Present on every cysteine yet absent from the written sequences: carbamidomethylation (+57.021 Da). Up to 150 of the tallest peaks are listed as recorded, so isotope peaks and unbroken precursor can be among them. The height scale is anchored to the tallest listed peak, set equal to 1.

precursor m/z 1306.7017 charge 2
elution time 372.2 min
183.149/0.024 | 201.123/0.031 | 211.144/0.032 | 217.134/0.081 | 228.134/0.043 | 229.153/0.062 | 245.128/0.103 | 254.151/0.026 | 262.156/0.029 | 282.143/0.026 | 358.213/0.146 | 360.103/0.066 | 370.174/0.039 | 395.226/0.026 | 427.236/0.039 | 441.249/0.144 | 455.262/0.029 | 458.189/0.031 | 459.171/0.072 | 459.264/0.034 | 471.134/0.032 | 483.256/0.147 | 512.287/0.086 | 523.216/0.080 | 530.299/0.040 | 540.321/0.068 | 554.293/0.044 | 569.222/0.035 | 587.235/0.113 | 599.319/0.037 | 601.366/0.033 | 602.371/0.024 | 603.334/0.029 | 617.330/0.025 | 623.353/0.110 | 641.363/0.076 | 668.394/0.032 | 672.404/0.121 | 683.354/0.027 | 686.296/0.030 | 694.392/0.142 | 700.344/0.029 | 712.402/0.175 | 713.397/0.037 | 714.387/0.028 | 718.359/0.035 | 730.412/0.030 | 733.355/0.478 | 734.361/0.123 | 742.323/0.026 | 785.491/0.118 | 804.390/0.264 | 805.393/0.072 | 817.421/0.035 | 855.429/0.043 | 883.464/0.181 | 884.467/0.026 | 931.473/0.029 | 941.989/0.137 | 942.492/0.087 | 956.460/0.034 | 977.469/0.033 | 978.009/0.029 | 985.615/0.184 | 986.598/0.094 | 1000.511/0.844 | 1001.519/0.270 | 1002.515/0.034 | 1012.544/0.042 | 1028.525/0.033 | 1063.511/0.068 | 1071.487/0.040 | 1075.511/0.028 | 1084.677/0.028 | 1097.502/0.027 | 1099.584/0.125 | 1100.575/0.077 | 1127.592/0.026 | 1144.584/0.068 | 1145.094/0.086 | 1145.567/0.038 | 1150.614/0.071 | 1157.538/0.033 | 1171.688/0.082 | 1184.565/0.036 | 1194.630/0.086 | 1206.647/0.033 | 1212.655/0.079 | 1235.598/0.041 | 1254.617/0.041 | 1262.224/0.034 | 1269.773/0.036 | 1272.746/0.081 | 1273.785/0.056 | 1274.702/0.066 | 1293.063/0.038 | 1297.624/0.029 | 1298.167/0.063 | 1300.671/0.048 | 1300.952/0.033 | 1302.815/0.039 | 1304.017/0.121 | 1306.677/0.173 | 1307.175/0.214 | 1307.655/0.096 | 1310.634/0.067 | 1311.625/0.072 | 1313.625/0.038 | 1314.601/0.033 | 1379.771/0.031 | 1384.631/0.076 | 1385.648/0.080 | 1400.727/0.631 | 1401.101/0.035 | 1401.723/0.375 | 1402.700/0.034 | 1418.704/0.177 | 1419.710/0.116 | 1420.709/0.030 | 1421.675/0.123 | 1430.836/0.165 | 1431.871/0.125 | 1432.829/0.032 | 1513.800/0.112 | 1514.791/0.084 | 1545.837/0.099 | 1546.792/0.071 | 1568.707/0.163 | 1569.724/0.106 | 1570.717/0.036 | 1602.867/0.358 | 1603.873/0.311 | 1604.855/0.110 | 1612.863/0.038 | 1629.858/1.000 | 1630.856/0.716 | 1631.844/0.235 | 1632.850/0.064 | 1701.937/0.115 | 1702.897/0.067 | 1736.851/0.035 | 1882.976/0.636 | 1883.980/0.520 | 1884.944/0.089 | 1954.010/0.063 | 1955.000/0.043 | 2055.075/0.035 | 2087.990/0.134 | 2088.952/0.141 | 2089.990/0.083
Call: SLPFLTAPGSQLPGFVPVAPICTDK
Conf.: probable
Theoretical neutral mass: 2611.3720 Da
Protein match: Putative protein-lysine deacylase ABHD14B (ABHD14B, Q96IU4)
Ions assigned: y4 523.216, y6 733.355, y7 804.390, y9 1000.511, y13 1400.727, y18 1882.976, y18²⁺ 941.989, y19 1954.010, y20 2055.075, y23²⁺ 1206.647, b2 201.123, b7 730.412, b11 1099.584, b12 1212.655, b15 1513.800, b16 1612.863, b4-H2O 427.236, b5-H2O 540.321, b6-H2O 641.363, b7-H2O 712.402, precursor-NH3²⁺ 1298.167, LPF internal 358.213, PGSQ internal 370.174, PGSQL internal 483.256, PFLTA internal 530.299, y6 13C 734.361, y7 13C 805.393, y18²⁺ 13C 942.492, y9 13C 1001.519, y9 13C2 1002.515, y13 13C 1401.723, b15 13C 1514.791, y18 13C 1883.980, y19 13C 1955.000

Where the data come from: Sample: Homo sapiens. Sample details: material: cell lysate tryptic digest; method: 1D RP UHPLC-MS/MS, 480 min gradient. Fragmentation mode: HCD.